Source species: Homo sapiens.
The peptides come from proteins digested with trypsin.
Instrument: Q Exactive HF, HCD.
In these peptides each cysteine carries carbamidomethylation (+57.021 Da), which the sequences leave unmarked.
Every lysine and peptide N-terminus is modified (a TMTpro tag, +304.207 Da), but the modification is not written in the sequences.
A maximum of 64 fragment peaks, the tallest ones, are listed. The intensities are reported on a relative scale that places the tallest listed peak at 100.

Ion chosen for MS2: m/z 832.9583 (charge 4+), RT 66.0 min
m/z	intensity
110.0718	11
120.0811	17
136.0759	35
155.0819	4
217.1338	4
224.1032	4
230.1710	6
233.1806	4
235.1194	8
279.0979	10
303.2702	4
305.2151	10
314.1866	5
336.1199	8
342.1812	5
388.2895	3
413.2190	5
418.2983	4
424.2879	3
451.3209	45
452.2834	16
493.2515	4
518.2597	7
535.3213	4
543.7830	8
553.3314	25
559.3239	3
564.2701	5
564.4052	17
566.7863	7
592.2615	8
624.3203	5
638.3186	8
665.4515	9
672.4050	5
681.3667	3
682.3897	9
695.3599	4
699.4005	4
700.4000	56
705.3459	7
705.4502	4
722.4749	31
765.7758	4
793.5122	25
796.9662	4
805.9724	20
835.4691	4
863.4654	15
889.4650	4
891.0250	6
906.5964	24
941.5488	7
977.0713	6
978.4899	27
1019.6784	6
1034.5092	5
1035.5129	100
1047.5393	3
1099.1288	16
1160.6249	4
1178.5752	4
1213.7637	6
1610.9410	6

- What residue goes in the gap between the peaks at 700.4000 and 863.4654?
  The match is tyrosine (Y): gap 163.0654, residue mass 163.0633.

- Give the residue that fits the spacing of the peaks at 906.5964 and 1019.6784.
  Peak-to-peak difference 113.0820; matches leucine or isoleucine (L/I), residue mass 113.0841.

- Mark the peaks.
  110.0718 Imm-H, 120.0811 Imm-F, 136.0759 Imm-Y, 155.0819 internal GP, 235.1194 internal PH, 279.0979 internal YD, 305.2151 tag ion, 336.1199 internal YDG, 342.1812 internal PPF, 413.2190 internal PPFA, 424.2879 a(1), 451.3209 y(1), 452.2834 b(1), 535.3213 b(2)-H2O, 553.3314 b(2), 564.4052 y(2), 592.2615 internal PHYGH, 665.4515 y(3), 672.4050 a(3), 682.3897 b(3)-H2O, 700.4000 b(3), 705.3459 internal PHYGHI, 705.4502 y(4)-NH3, 722.4749 y(4), 793.5122 y(5), 796.9662 y(12)-H2O 2+, 805.9724 y(12) 2+, 835.4691 a(4), 863.4654 b(4), 891.0250 y(14) 2+, 906.5964 y(6), 941.5488 y(15) 2+, 977.0713 y(16) 2+, 978.4899 b(5), 1019.6784 y(7), 1035.5129 b(6), 1099.1288 y(18) 2+, 1213.7637 y(9), 1610.9410 y(12)

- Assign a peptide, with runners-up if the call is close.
  FTFYDGPPFATGLPHYGHILAGTIK
Posterior probability: 99%

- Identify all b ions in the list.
  b1, b2, b3, b4, b5 and b6.

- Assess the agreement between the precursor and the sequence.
  The theoretical value, m/z 832.9558, yields a relative error of +3.0 ppm.

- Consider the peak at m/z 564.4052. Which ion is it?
  The peak at m/z 564.4052 is assigned to y(2), which represents the last 2 residues (IK), charge 1+.

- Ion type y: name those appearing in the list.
  y1, y2, y3, y4, y5, y6, y7, y9, y12, y14, y15, y16 and y18.